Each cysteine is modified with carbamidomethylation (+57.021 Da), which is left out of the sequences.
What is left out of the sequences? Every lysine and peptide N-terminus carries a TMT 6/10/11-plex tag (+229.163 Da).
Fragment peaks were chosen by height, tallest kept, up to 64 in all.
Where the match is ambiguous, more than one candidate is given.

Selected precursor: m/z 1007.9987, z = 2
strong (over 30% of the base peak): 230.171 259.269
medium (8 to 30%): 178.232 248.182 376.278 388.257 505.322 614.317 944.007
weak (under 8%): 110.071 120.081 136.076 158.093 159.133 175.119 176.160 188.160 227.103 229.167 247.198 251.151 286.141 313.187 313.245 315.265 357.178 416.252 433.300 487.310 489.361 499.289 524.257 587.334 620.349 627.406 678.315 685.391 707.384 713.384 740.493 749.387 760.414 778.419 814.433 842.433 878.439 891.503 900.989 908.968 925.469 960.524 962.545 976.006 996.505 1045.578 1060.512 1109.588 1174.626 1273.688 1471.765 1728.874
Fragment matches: 376.278 (y1 +K), 505.322 (y2 +E), 620.349 (y3 +D), 707.384 (y4 +S), 778.419 (y5 +A), 891.503 (y6 +L), 962.545 (y7 +A), 416.252 (b1 +W), 678.315 (b3 +M[Oxidation]D), 487.310 (y2-H2O), 760.414 (y5-H2O), 1045.578 (y8-CH4SO), 1174.626 (y9-CH4SO), 1273.688 (y10-CH4SO), 499.289 (b2-CH4SO), 614.317 (b3-CH4SO), 713.384 (b4-CH4SO), 842.433 (b5-CH4SO), 388.257 (a1), 976.006 (p-CH4SO++), 230.171 (whole tag)
Putative peptide: WM[Oxidation]DVEM[Oxidation]ALASDEK
Assignment confidence: secure, 99%
Molecular formula: C81[13C]8H141N17[15N]2O29S2
Calculated monoisotopic mass: 2013.9793 Da
Backbone bonds with an ion: 9 of 12
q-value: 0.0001
Protein match: Sporulation protein YpeB (ypeB, P38490)
Taxon: Bacillus subtilis
Observed mass: 2013.983 Da
Order taken from the database: M2-D3, V4-M6

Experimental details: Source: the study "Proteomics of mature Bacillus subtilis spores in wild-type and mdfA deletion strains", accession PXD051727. This sample is of Bacillus subtilis PY79 origin. Experimental condition: strain: PY79; material: mature spores; extract: high pH reversed-phase peptide fraction; fraction: 3. The protease used was trypsin. For these measurements the instrument was Orbitrap Fusion.